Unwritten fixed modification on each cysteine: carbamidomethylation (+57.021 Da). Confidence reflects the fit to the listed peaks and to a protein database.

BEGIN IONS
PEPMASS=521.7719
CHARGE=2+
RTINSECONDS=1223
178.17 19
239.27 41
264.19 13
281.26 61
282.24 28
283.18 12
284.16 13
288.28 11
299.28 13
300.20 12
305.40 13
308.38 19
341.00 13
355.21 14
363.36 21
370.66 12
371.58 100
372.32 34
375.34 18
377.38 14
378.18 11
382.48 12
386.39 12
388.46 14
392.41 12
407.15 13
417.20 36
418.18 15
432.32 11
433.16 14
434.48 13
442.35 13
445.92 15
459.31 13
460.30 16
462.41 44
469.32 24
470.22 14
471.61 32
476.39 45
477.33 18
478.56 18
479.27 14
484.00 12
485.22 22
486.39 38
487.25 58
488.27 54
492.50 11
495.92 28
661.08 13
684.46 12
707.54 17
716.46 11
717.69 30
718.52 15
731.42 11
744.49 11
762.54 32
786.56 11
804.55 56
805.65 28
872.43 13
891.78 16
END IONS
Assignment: THSGHLEQK(+6) [0.98]
Cleavages seen: 4 of 8
Protein match: Uncharacterized protein YHR097C (YHR097C, P38809)
Location: 313-321
Organism: Saccharomyces cerevisiae
Order not shown by the fragments: G4-E7, Q8-K9
Interpreted peaks:
b2	239.27
y2	281.26
y8++	471.61
y6	717.69
y6 13C	718.52
b7-H2O	744.49
b7	762.54
y7-H2O	786.56
y7	804.55
y7 13C	805.65
b8-H2O	872.43

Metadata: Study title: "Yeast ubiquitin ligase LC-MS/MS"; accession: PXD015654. Sample organism: Saccharomyces cerevisiae. Experimental condition: material: cells; medium: synthetic complete medium (SILAC light/heavy); time: early logarithmic phase. Cleavage enzyme: trypsin. Which instrument and fragmentation? LTQ Orbitrap Velos and CID. Fragments were measured at unit resolution, so match them within 0.5 m/z.